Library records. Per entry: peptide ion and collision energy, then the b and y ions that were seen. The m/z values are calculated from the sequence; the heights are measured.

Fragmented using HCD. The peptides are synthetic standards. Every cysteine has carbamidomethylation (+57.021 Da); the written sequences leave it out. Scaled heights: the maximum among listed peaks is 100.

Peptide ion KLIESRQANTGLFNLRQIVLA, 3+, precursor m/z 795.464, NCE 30
[
203.139(58) y2
242.186(13) b2
355.270(6) b3
520.796(11) b9++
599.831(21) b11++
656.373(22) b12++
729.907(12) b13++
812.535(8) y7
907.523(9) y16++
921.521(20) b16++
926.578(14) y8
951.039(21) y17++
985.550(27) b17++
1015.561(18) y18++
1042.092(53) b18++
1072.103(71) y19++
1073.647(18) y9
1091.626(100) b19++
1128.645(39) y20++
]

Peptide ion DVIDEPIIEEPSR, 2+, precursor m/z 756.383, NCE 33
[
175.119(5) y1
215.103(43) b2
262.151(1) y2
328.187(8) b3
359.204(24) y3
365.690(1) y6++
443.214(9) b4
470.759(11) y8++
488.246(19) y4
572.256(4) b5
617.289(21) y5
669.309(1) b6
730.373(22) y6
782.393(1) b7
843.457(8) y7
895.477(1) b8
940.510(100) y8
1069.552(17) y9
1184.579(35) y10
1297.663(7) y11
]

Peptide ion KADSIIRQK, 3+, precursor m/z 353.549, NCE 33
[
147.113(29) y1
258.145(11) b5++
329.224(12) y5++
372.740(25) y6++
402.198(14) b4
430.253(20) y7++
431.272(55) y3
456.767(9) b8++
465.772(14) y8++
544.357(100) y4
657.441(28) y5
744.473(49) y6
859.500(21) y7
]

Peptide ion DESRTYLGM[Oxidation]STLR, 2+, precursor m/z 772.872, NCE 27
[
175.119(22) y1
245.077(6) b2
288.203(3) y2
389.251(3) y3
476.283(4) y4
488.210(7) b4
629.274(4) b11++
650.838(100) y11++
680.340(10) y6
715.359(92) y12++
793.424(3) y7
865.405(6) b7
956.487(4) y8
1057.535(6) y9
1156.494(2) b10
1370.626(3) b12
]